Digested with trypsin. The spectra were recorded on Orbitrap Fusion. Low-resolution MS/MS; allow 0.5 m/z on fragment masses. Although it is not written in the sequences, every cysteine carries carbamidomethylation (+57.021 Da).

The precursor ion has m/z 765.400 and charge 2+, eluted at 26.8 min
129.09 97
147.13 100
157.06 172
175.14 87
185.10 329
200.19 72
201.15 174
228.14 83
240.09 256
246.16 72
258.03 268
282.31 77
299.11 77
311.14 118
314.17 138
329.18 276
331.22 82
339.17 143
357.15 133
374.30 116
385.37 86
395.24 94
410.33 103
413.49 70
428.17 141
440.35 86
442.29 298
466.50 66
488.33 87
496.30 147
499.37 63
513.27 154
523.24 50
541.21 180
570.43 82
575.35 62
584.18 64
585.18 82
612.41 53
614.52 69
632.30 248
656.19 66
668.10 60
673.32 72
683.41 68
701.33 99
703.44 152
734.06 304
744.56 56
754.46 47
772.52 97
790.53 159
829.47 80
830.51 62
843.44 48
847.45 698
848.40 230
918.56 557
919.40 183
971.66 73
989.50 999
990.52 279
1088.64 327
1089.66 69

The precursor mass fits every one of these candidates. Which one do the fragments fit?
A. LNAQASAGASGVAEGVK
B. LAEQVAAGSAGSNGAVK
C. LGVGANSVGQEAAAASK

B. Number of matched b and y ions: 6 for A, 20 for B and 2 for C.

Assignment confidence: 99%
Fragment assignments:
y1-H2O: 129.09
y1: 147.13
a2: 157.06
b2: 185.10
y2-H2O: 228.14
y2: 246.16
y3-H2O: 299.11
b3: 314.17
y4-NH3: 357.15
y4: 374.30
b4: 442.29
y5: 488.33
a5: 513.27
b5-H2O: 523.24
b5: 541.21
y6: 575.35
b6: 612.41
y7-H2O: 614.52
y7: 632.30
y15^2: 673.32
b7: 683.41
y8: 703.44
y9: 790.53
y10-H2O: 829.47
y10: 847.45
y10 isotope: 848.40
y11: 918.56
y11 isotope: 919.40
y12-H2O: 971.66
y12: 989.50
y12 isotope: 990.52
y13: 1088.64
y13 isotope: 1089.66